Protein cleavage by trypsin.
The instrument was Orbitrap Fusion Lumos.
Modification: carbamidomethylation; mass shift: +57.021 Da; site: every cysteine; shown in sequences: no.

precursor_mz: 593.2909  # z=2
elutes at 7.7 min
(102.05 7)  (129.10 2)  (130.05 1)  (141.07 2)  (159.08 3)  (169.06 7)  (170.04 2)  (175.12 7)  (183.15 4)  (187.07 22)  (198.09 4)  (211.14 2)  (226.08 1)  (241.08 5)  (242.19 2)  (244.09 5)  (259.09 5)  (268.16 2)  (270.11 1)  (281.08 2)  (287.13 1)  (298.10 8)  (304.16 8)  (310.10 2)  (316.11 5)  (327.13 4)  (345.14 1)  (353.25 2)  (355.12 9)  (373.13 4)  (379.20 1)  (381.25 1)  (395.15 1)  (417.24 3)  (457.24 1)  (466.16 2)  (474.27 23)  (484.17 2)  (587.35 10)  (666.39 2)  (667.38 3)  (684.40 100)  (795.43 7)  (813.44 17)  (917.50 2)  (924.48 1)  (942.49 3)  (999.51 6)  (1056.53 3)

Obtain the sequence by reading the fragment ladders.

The precursor, m/z 593.2909 with charge state 2+, has neutral mass 1184.567 Da.

From a start of water plus a proton (19.018), the y ions read from the C-terminal end:
y1 175.12: +156.10 = R
y2 304.16: +129.04 = E
y3 417.24: +113.08 = L/I
y4 474.27: +57.03 = G
y5 587.35: +113.08 = L/I
y6 684.40: +97.05 = P
y7 813.44: +129.04 = E
y8 942.49: +129.05 = E
y9 999.51: +57.02 = G
y10 1056.53: +57.02 = G
Beyond the last y ion, up to the whole peptide (MH+): 129.04 = E

The b ladder begins at 1.007 (a proton) and is read from the N-terminus:
b(n) 187.07: +186.06 = a gap that could be W, or A + D, or E + G
b(n) 244.09: +57.02 = G
b(n) 373.13: +129.04 = E

Peptide match EGGEEPLGIER; calc. mass 1184.567 Da. The steps do not tell L from I, so the letters chosen there are not shown by the ladders.

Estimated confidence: confident, 99%
What each peak is:
a1	102.05
a2	159.08
b2-H2O	169.06
y1	175.12
internal PL-CO	183.15
b2	187.07
internal PL	211.14
b3-H2O	226.08
internal EE-H2O	241.08
b3	244.09
internal EE	259.09
internal PLG	268.16
y2-NH3	287.13
internal GEE-H2O	298.10
y2	304.16
internal GEE	316.11
a4	345.14
b4-H2O	355.12
b4	373.13
internal PLGI	381.25
y3	417.24
y4-NH3	457.24
y4	474.27
b5-H2O	484.17
y5	587.35
y6-H2O	666.39
y6-NH3	667.38
y6	684.40
y7-H2O	795.43
y7	813.44
y8-H2O	924.48
y8	942.49
y9	999.51
y10	1056.53